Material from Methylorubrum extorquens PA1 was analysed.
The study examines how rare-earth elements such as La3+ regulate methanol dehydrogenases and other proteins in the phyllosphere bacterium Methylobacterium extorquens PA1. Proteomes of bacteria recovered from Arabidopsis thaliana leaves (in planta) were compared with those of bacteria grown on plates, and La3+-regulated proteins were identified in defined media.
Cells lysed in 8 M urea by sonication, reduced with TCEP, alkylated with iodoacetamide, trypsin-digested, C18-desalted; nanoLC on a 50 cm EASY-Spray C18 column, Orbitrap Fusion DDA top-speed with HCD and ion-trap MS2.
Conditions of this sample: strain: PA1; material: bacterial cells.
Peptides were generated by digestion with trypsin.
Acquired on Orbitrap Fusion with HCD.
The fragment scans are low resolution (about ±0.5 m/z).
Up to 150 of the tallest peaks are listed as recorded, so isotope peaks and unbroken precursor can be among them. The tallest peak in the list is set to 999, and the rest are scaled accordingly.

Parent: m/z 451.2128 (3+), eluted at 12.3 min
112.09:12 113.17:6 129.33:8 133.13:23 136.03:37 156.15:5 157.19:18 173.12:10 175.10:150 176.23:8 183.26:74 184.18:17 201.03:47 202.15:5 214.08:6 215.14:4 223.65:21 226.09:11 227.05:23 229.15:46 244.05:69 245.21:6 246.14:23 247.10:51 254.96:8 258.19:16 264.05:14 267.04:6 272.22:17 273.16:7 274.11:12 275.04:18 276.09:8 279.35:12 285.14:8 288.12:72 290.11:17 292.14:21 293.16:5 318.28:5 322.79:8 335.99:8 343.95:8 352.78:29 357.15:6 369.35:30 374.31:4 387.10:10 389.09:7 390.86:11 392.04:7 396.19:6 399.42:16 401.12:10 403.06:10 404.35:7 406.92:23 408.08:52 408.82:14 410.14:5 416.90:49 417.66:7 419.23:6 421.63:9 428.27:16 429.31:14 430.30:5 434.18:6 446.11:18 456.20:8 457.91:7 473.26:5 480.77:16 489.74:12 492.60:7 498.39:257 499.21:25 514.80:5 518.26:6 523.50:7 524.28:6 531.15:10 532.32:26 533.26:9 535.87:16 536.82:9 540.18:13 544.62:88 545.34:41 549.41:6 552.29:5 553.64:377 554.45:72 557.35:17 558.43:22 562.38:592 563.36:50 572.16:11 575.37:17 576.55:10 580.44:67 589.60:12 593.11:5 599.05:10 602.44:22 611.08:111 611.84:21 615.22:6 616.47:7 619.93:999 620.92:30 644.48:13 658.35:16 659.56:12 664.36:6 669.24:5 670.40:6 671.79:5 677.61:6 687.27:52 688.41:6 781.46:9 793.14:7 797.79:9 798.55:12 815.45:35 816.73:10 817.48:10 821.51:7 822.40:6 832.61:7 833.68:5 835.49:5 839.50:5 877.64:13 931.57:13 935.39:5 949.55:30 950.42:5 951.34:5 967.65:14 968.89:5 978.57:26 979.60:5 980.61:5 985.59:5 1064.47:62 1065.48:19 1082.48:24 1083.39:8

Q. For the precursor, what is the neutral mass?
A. The m/z less the proton mass (1.00728), all multiplied by 3, is 1350.617 Da.

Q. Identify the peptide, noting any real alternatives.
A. IDQYQEERDR - 99%

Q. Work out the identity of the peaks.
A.
imm. Y	136.03
y1	175.10
a2	201.03
y3²⁺	223.65
b2	229.15
y4²⁺	288.12
y5²⁺	352.78
y6²⁺	416.90
y7²⁺	498.39
y8-H2O²⁺ or y8-NH3²⁺	553.64
y8²⁺	562.38
y9-H2O²⁺	611.08
y9²⁺	619.93
y5-NH3	687.27
y5-NH3 isotope	688.41

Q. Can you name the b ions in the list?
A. b2.

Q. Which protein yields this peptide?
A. Cyclic nucleotide-binding domain-containing protein (eshA, A0A1P8QJB3), residues 192 to 201.

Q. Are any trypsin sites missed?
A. Missed sites: 1, after R8.

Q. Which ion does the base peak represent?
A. What appears at m/z 619.93 is y9²⁺, namely the last 9 residues (DQYQEERDR), charge 2+.